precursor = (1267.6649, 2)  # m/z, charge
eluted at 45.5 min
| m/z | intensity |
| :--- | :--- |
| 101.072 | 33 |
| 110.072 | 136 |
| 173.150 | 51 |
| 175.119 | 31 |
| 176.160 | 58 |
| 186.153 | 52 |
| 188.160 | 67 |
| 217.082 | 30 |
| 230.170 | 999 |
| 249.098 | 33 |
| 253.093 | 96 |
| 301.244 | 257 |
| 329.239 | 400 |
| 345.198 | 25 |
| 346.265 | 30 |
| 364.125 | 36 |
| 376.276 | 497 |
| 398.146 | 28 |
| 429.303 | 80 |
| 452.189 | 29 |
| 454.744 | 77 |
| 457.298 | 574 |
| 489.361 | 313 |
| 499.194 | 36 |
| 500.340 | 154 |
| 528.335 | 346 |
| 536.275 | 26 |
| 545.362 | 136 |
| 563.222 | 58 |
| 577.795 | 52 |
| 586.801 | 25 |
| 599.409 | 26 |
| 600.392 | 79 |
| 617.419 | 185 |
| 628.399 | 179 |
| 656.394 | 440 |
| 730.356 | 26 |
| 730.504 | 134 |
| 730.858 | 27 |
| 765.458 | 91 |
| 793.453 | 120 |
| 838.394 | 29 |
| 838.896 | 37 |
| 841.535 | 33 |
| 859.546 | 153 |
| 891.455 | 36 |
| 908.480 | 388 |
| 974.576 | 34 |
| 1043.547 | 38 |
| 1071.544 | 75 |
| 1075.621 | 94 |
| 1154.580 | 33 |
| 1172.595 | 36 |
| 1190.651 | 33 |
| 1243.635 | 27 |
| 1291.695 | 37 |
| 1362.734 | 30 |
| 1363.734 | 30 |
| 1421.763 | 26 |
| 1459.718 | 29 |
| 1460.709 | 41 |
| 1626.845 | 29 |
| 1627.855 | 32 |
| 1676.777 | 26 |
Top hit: (+229.16)-VQAQHDYTATDTDELQLK(+229.16) (confidence 99%)
Elemental formula: C104[13C]8H178N26[15N]2O38; Backbone bonds with an ion: 17 of 17; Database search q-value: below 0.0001; Protein: Myc box-dependent-interacting protein 1 (Bin1, O08539); Observed mass: 2533.315 Da
Marked peaks:
tag ion 230.170
b(2) 457.298
y(1) 376.276
b(4) 656.394
b(1) 329.239
b(6) 908.480
b(3) 528.335
y(2) 489.361
a(1) 301.244
y(3) 617.419
a(4) 628.399
a(3) 500.340
y(5) 859.546
H immonium 110.072
y(4) 730.504
b(5) 793.453
int. HD 253.093
y(7) 1075.621
a(5) 765.458
a(2) 429.303
y(3)-NH3 600.392
b(7) 1071.544
a(7) 1043.547
b(13)++ isotope 838.896
y(9) 1291.695
b(6)-NH3 891.455
b(8) 1172.595
y(6) 974.576
y(5)-H2O 841.535
y(8) 1190.651
Q immonium 101.072
b(8)-H2O 1154.580
y(12) isotope 1627.855
y(10) isotope 1363.734
y(10) 1362.734
int. TD 217.082
int. AQHD 452.189
b(13)++ 838.394
y(12) 1626.845
b(11)++ isotope 730.858
b(9) 1243.635
b(11)++ 730.356
y(3)-H2O 599.409

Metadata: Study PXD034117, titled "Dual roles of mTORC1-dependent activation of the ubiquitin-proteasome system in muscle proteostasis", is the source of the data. This one is from Mus musculus. Experimental condition: material: skeletal muscle. Digestion: trypsin. Which instrument? Q Exactive HF.